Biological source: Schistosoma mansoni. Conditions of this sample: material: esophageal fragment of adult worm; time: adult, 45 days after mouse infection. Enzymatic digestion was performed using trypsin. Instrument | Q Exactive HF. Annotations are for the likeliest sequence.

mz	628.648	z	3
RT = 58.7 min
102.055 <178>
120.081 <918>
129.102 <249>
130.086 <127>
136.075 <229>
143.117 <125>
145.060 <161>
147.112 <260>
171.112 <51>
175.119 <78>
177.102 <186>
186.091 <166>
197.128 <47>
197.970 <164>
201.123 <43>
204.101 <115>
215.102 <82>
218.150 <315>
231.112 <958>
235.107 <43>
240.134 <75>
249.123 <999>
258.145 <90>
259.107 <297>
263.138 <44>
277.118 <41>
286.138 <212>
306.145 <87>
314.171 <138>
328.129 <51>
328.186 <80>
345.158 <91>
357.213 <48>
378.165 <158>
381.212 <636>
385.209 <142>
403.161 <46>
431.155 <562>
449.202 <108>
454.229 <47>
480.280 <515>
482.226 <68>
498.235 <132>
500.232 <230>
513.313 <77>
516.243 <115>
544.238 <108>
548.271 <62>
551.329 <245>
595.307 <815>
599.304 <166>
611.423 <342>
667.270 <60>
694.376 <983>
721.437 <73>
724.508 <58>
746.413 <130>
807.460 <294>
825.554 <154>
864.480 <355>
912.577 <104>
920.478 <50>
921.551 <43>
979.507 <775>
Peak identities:
- y(1), 175.119
- y(8), 746.413
- y(10), 920.478
- E immonium, 102.055
- Y immonium, 136.075
Rank 1: TGLTDYALESSGGSIVGTR
Certainty: 60%
Precursor neutral mass: 1882.922 Da